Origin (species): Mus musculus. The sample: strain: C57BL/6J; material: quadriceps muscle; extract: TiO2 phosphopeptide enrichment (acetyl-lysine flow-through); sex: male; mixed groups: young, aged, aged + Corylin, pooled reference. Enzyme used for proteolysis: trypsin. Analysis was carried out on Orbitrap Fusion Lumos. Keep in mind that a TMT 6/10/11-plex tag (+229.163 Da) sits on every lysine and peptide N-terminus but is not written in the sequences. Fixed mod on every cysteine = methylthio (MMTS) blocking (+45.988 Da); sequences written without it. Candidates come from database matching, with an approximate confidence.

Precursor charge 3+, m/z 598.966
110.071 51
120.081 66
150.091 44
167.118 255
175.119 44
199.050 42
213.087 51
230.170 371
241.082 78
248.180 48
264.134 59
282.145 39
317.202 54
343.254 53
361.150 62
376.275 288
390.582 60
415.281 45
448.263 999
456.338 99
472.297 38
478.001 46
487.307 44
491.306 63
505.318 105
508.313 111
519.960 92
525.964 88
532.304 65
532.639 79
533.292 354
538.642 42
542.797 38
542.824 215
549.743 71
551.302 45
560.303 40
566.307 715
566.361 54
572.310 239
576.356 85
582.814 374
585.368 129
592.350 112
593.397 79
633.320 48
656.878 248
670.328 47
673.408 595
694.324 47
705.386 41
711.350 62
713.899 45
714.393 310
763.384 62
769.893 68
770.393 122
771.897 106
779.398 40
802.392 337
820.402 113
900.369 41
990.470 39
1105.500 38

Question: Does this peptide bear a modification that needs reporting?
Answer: Yes, it has phosphorylation on S3.

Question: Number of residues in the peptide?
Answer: The peptide is 11 residues long.

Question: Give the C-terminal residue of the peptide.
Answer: Lysine (K)

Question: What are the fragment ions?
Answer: 376.275 (y(1)); 491.306 (y(2)); 592.350 (y(3)); 448.263 (y(5)^2+); 582.814 (y(8)^2+); 317.202 (b(1)); 900.369 (b(6)); 533.292 (b(3)-H3PO4); 802.392 (b(6)-H3PO4); 566.307 (precursor-H3PO4^3+); 120.081 (imm(F)); 230.170 (whole tag)

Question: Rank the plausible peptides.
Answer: SFS(ph)PGDFRTDK
Posterior probability: 0.99

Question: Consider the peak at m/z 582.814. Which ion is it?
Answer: That's y(8)^2+ at m/z 582.814, in other words the last 8 residues (PGDFRTDK), charge 2+.

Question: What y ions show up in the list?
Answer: y1, y2, y3, y5 and y8.

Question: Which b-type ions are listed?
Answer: b1 and b6.